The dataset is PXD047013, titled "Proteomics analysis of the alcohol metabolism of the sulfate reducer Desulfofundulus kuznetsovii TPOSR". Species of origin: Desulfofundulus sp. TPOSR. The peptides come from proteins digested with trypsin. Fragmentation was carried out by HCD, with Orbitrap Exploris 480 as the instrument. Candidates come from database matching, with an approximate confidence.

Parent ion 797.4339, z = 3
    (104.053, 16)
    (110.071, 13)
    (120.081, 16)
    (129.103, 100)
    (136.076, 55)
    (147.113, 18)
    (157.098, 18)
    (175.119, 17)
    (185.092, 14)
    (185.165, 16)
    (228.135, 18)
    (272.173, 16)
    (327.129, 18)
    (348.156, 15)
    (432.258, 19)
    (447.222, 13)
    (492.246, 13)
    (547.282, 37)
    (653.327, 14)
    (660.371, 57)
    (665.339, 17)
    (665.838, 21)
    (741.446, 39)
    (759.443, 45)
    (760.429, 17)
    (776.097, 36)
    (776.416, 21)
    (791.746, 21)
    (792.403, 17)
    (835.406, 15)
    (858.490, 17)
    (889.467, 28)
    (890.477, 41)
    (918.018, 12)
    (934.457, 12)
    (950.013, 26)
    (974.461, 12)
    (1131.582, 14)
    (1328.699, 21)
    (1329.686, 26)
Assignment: KYEAPM(+15.99)VVKGADLNGLAELVEK (90%)
Modified residues: oxidation on M6
Chemical formula: C106H176N26O34S
Monoisotopic mass: 2389.2563 Da
Matched intensity: 36%
Bond coverage: 7 of 21
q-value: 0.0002
From protein: CO-methylating acetyl-CoA synthase corrinoid iron-sulfur protein large subunit (SAMN02745219_00979, A0A1M6DNA6)
Residues whose order the peaks leave open: Y2-A4, P5-V7, V8-K9, G10-D12, L13-N14, G15-E21
What each peak is:
ion	m/z
y1-H2O	129.103
Y immonium	136.076
y18++	950.013
precursor-NH3+++	791.746
y13	1328.699
y1	147.113
y8	858.490
M immonium	104.053
b7	835.406
b12++	653.327
y21++	1131.582
b4	492.246
y18-CH4SO++	918.018